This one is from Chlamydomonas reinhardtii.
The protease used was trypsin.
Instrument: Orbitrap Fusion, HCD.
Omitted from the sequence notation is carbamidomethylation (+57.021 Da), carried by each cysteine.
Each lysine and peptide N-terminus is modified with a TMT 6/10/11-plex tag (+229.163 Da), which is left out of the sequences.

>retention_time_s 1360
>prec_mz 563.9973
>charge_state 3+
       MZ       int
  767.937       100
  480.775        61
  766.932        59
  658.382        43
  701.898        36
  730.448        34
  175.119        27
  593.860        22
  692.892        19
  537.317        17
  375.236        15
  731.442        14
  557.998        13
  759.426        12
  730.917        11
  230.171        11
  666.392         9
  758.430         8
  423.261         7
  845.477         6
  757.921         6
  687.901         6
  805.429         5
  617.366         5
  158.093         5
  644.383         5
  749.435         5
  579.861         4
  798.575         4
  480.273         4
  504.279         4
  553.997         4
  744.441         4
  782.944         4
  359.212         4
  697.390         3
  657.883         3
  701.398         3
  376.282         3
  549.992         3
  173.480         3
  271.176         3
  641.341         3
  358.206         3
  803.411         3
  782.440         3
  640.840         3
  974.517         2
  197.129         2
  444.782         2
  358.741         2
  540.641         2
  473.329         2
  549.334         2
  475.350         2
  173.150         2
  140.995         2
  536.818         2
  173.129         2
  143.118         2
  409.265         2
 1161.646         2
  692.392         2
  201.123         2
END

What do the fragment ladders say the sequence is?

For the precursor at m/z 563.9973 in charge state 3+, the neutral mass is 1688.970 Da.

The y series is read from the C-terminus and starts from water plus a proton (19.018):
y1 175.119: +156.101 = R
y3 375.236: +200.117 = a gap, perhaps L/I + S, or T + V
y4 504.279: +129.043 = E
y5 617.366: +113.087 = L/I
y6 730.448: +113.082 = L/I
y7 845.477: +115.029 = D
y8 974.517: +129.040 = E
Last y -> MH+ (whole peptide): 715.46 = a gap, perhaps E + K(+229.16), after taking off the terminal +229.16

Sequence with mass gaps: (715.46 Da)EDLLE(200.117 Da)R. Each L may be isoleucine.

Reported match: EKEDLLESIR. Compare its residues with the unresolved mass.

The gap of 715.46 is [+229.1629]-EK[+229.1629], calculated 715.463.
The gap of 200.117 is SI, calculated 200.116.
The whole peptide comes to 1688.971 Da, against 1688.970 measured.

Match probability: 99%
Assigned peaks: 158.093 -> y1-NH3; 173.129 -> internal-SI-CO; 175.119 -> y1; 201.123 -> internal-SI; 230.171 -> intact tag; 271.176 -> y2-NH3; 358.206 -> y3-NH3; 358.741 -> b2^2; 359.212 -> b1; 375.236 -> y3; 423.261 -> b3^2; 480.775 -> b4^2; 504.279 -> y4; 537.317 -> b5^2; 557.998 -> precursor-H2O^3; 593.860 -> b6^2; 617.366 -> y5; 657.883 -> y9-NH3^2; 658.382 -> b7^2; 666.392 -> y9^2; 692.892 -> b8-H2O^2; 701.898 -> b8^2; 730.448 -> y6; 749.435 -> b9-H2O^2; 845.477 -> y7; 974.517 -> y8